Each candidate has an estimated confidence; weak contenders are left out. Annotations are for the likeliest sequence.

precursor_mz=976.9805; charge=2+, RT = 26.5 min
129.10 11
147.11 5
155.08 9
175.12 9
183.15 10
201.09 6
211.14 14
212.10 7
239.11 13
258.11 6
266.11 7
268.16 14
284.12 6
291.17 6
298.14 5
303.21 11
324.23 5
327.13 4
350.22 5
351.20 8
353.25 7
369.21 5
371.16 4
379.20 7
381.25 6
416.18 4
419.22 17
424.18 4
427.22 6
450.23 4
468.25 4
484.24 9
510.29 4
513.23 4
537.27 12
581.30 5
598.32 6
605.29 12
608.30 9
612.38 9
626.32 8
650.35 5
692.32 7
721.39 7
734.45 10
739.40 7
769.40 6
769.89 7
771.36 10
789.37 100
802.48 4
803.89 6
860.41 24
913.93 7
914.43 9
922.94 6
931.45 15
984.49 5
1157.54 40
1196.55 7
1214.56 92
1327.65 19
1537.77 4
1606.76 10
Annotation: 147.11 (y1); 291.17 (y3); 419.22 (y5); 605.29 (y7); 692.32 (y8); 789.37 (y9); 860.41 (y10); 931.45 (y11); 1157.54 (y13); 1214.56 (y14); 1327.65 (y15); 769.40 (y17++); 416.18 (b5); 513.23 (b6); 626.32 (b7); 739.40 (b8); 129.10 (y1-H2O); 771.36 (y9-H2O); 1196.55 (y14-H2O); 212.10 (b3-H2O); 608.30 (b7-H2O); 721.39 (b8-H2O); 598.32 (a7); 155.08 (internal-GP); 183.15 (internal-PL-CO); 201.09 (internal-AE); 211.14 (internal-PL); 258.11 (internal-AEG); 266.11 (internal-EGP-H2O); 268.16 (internal-GPL); 284.12 (internal-EGP); 298.14 (internal-PEA); 324.23 (internal-PLL); 371.16 (internal-PSGE); 381.25 (internal-GPLL); 769.89 (y17++ M+1)
Best match: ASAEGPLLGPEAAPSGEGAGSK, near certain, 99%
Chemical formula: C82H133N23O32; Calculated mass: 1951.9487 Da; Explained intensity: 73%; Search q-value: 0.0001; Source protein: Protein cholesin (CHLSN, Q9BRJ6); Residues: 22-43; Neutral mass: 1951.946 Da; Order taken from the database: A1-G5, P10-E11, G16-E17, G18-A19, G20-S21

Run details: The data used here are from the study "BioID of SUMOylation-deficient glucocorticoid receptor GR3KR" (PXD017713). The sample analysed here came from Homo sapiens. Experimental condition: strain: Flp-In 293 T-REx; material: cells; genotype: BirA*-GR3KR SUMOylation-deficient glucocorticoid receptor (K277,293,703R), tetracycline-inducible; treatment: dexamethasone; time: 6 h; extract: Strep-Tactin biotin pull-down. The digestion used trypsin. Mass spectrometer LTQ Orbitrap Elite, fragmentation HCD.